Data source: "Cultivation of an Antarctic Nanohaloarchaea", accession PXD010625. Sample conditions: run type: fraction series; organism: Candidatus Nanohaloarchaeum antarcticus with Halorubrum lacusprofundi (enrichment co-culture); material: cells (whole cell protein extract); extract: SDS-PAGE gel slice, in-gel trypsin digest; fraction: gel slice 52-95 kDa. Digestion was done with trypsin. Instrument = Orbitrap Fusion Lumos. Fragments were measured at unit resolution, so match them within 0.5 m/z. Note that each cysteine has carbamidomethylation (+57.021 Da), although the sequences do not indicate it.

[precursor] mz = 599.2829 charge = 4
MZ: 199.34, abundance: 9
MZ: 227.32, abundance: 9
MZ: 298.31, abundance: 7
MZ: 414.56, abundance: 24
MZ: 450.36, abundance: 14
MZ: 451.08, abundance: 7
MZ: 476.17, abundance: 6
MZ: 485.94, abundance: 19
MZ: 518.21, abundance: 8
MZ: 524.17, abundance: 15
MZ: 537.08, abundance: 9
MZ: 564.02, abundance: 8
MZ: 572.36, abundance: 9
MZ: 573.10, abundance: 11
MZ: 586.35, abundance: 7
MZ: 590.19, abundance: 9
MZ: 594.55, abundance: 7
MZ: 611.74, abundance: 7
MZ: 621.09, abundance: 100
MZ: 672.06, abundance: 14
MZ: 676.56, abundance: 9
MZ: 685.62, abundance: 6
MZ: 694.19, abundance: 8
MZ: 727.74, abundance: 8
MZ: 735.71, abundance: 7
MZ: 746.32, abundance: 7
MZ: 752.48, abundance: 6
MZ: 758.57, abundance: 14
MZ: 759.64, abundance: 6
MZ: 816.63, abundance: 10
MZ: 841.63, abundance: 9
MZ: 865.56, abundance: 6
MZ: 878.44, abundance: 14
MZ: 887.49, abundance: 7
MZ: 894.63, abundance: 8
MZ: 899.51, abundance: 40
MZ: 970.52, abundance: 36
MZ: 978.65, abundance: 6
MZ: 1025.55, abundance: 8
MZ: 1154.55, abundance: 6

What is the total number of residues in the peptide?
22 residues in total.

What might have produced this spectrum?
WKYEGVDFEPAGKEHSASGGSR, probability 99%

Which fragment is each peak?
[(298.31, "b2-NH3"), (414.56, "y13+++"), (450.36, "a3"), (537.08, "y11++"), (572.36, "y12++"), (590.19, "b4-NH3"), (611.74, "y13-H2O++"), (621.09, "y13++ or y7"), (676.56, "y14-H2O++"), (685.62, "y14++"), (694.19, "y20+++"), (746.32, "b6-NH3"), (758.57, "y8"), (759.64, "y8 isotope"), (816.63, "y16++"), (878.44, "b7"), (894.63, "y18++"), (1025.55, "b8"), (1154.55, "b9")]

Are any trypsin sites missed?
The missed-cleavage count is 2, with no cut after K2 and K13.

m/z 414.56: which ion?
The identity of the m/z 414.56 peak is y13+++: the last 13 residues (PAGKEHSASGGSR), charge 3+.

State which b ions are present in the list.
b7, b8 and b9.